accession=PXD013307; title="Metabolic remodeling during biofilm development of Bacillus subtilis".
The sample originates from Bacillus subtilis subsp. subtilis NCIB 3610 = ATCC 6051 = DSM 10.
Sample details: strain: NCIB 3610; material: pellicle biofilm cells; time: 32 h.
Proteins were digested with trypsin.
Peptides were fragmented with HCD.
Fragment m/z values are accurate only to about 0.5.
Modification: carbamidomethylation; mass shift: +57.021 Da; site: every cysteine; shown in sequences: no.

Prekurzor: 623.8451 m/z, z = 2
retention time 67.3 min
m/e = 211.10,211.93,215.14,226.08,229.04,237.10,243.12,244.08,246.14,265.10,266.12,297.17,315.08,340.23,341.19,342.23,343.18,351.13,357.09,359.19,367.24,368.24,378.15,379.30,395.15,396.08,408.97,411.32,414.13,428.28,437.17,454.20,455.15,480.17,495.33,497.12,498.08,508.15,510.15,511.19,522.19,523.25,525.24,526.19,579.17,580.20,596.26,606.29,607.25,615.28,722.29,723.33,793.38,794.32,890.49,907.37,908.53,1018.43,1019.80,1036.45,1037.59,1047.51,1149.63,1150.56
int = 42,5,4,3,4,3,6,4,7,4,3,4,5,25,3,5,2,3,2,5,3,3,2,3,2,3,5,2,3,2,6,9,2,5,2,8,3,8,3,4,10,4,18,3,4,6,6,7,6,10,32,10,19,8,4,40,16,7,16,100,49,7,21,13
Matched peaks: 246.14 [y2] | 359.19 [y3] | 522.19 [y4] | 722.29 [y6] | 793.38 [y7] | 907.37 [y8] | 1036.45 [y9] | 1149.63 [y10] | 211.10 [b2] | 340.23 [b3] | 454.20 [b4] | 525.24 [b5] | 229.04 [y2-NH3] | 342.23 [y3-NH3] | 890.49 [y8-NH3] | 1018.43 [y9-H2O] | 437.17 [b4-NH3] | 508.15 [b5-NH3] | 596.26 [a6] | 455.15 [b4 isotope] | 523.25 [y4 isotope] | 526.19 [b5 isotope] | 723.33 [y6 isotope] | 794.32 [y7 isotope] | 908.53 [y8 isotope] | 1037.59 [y9 isotope] | 1150.56 [y10 isotope]
Shortlist:
* PIENAVTYLAR, 0.99
PTMs: none
Elemental formula: C56H91N15O17
Backbone bonds with an ion: 8 of 10
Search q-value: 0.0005
Neutral mass: 1245.676 Da
Stretches of unproven order: V6-T7, A10-R11